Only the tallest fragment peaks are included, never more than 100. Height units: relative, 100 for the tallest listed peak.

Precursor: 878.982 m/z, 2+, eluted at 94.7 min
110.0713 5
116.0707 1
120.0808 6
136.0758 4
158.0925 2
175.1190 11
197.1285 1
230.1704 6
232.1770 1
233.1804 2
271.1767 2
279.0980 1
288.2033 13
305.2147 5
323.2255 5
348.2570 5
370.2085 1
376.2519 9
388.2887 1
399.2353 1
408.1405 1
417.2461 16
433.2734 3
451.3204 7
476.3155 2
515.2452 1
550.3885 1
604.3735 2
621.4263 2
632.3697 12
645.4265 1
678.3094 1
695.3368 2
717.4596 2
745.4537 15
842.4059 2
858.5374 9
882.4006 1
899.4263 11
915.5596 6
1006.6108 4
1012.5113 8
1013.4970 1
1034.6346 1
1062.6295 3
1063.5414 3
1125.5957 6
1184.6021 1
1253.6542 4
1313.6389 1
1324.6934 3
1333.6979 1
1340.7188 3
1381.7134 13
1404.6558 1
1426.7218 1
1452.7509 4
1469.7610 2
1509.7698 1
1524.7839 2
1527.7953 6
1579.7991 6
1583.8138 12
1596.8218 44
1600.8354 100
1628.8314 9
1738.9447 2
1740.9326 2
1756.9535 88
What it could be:
1. (tmtpro)-AGAQLIGFYDEIR, probability 99%
Modifications: a TMTpro tag on the N-terminus
Matched intensity: 54%
Bond coverage: 11 of 12
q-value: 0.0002
Residues whose order the peaks leave open: Y9-D10
Ions assigned: [(120.0808, "imm(F)"), (136.0758, "imm(Y)"), (158.0925, "y1-NH3"), (175.1190, "y1"), (271.1767, "y2-NH3"), (288.2033, "y2"), (305.2147, "cleaved tag"), (348.2570, "a1"), (370.2085, "internal GAQL"), (376.2519, "b1"), (399.2353, "y3-H2O"), (408.1405, "internal YDE"), (417.2461, "y3"), (433.2734, "b2"), (476.3155, "a3"), (515.2452, "y4-NH3"), (604.3735, "a4"), (632.3697, "b4"), (678.3094, "y5-NH3"), (695.3368, "y5"), (717.4596, "a5"), (745.4537, "b5"), (842.4059, "y6"), (858.5374, "b6"), (882.4006, "y7-NH3"), (899.4263, "y7"), (915.5596, "b7"), (1012.5113, "y8"), (1034.6346, "a8"), (1062.6295, "b8"), (1125.5957, "y9"), (1253.6542, "y10"), (1324.6934, "y11"), (1340.7188, "b10"), (1381.7134, "y12"), (1469.7610, "b11"), (1756.9535, "prec")]

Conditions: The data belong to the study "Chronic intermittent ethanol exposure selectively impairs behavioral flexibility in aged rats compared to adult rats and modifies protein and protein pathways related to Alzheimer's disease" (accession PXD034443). Sample: Rattus norvegicus. Conditions of this sample: material: hippocampus; time: young adult (8 weeks old at start); tmt mix: ethanol gavage and water gavage rats; fraction: 3. The proteins were cleaved with trypsin. Which instrument? Q Exactive HF.